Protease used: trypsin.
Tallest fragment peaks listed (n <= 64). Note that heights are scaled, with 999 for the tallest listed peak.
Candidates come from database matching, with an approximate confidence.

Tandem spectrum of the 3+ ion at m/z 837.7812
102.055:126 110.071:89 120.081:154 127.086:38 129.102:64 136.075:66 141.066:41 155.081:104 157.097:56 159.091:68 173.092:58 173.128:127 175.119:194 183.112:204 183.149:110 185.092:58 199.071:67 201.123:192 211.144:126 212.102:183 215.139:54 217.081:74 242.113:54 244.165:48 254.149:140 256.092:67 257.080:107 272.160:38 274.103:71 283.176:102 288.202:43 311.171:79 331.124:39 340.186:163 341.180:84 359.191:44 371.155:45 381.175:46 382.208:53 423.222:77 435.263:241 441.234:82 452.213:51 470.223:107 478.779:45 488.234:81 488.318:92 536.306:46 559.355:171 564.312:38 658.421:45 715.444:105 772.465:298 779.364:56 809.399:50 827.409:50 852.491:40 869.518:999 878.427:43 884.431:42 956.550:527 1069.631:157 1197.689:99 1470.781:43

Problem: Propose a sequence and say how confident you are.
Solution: VTASEPLETLGSEGALSPGGVASLLR
How sure: 0.99
Other candidates: none

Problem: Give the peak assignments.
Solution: imm. E 102.055 | PG-CO internal 127.086 | GV-CO internal 129.102 | PG internal 155.081 | GV internal 157.097 | TA internal 173.092 | a2 173.128 | y1 175.119 | b2-H2O 183.112 | PL-CO internal 183.149 | SP internal 185.092 | SE-H2O internal 199.071 | b2 201.123 | PL internal 211.144 | PGG internal 212.102 | TL internal 215.139 | SE internal 217.081 | SPG internal 242.113 | a3 244.165 | b3-H2O 254.149 | GSE-H2O internal 256.092 | b3 272.160 | GSE internal 274.103 | y2 288.202 | PGGV internal 311.171 | GSEG internal 331.124 | EPL internal 340.186 | b4-H2O 341.180 | b4 359.191 | PGGVA internal 382.208 | y9(2+) 435.263 | PLET internal 441.234 | b5-H2O 470.223 | y10(2+) 478.779 | b5 488.234 | y4 488.318 | y5 559.355 | y6 658.421 | y7 715.444 | y8 772.465 | b8-H2O 809.399 | b8 827.409 | y9-NH3 852.491 | y9 869.518 | y10 956.550 | y11 1069.631 | y13 1197.689 | y16 1470.781

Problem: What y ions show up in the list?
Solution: y1, y2, y4, y5, y6, y7, y8, y9, y10, y11, y13 and y16.

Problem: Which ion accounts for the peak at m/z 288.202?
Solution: m/z 288.202, ion y2, the last 2 residues (LR), charge 1+.